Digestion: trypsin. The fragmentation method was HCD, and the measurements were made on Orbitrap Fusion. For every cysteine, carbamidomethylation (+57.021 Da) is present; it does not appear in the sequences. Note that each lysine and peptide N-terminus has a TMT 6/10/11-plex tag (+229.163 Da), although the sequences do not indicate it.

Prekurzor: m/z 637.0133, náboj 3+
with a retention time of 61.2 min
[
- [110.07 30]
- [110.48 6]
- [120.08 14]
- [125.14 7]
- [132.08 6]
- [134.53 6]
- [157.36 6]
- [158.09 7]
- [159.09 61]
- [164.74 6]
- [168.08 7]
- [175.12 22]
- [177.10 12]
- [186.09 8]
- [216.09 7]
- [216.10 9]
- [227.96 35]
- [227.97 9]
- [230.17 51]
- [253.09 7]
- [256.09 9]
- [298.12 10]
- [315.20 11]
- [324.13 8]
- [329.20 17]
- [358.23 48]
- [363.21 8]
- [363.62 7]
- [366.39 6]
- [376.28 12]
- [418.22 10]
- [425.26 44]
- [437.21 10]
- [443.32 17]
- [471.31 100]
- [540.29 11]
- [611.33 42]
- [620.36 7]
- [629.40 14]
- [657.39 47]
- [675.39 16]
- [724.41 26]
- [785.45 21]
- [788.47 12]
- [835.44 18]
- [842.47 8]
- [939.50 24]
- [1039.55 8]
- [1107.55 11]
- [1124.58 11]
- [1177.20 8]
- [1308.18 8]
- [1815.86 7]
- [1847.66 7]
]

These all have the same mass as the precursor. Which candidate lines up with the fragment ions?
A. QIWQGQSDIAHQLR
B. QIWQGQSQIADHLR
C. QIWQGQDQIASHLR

B = QIWQGQSQIADHLR.

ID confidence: very strong
Peak annotations: 110.07 is immonium H, 158.09 is y1-NH3, 159.09 is immonium W, 175.12 is y1, 186.09 is internal-QG, 216.10 is internal-QS, 230.17 is whole tag, 253.09 is internal-DH, 324.13 is internal-ADH, 358.23 is b1, 418.22 is y7-NH3²⁺, 425.26 is y3, 437.21 is internal-IADH, 443.32 is a2, 471.31 is b2, 540.29 is y4, 611.33 is y5, 629.40 is a3, 657.39 is b3, 724.41 is y6, 785.45 is b4, 835.44 is y7-NH3, 842.47 is b5, 939.50 is y8, 1039.55 is b7-H2O, 1107.55 is y10-NH3, 1124.58 is y10